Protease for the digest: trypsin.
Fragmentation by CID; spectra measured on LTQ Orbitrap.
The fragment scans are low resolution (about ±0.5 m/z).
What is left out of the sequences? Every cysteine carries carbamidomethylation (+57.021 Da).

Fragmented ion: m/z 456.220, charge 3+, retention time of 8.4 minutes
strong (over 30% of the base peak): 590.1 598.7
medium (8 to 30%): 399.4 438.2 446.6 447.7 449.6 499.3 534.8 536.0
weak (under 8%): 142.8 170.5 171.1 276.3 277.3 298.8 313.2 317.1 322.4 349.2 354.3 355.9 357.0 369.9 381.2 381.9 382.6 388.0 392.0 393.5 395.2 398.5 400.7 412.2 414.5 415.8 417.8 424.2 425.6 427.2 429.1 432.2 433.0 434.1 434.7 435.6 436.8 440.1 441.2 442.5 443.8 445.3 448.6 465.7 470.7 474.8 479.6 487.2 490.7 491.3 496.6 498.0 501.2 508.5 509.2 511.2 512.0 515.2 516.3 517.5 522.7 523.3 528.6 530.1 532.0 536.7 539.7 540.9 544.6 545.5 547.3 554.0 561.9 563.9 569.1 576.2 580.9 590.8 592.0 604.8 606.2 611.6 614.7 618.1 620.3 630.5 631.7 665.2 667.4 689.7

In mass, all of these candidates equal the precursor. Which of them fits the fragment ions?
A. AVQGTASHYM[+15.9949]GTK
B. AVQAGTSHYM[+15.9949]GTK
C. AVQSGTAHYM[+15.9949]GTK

Best fit: B
b and y ions that find a matching peak: 7 for A, 10 for B and 8 for C.

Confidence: 0.90
Marked peaks:
- b2, 171.1
- b9-H2O^2+ or b9-NH3^2+, 449.6
- y9^2+, 499.3
- y10^2+, 534.8
- y11^2+, 598.7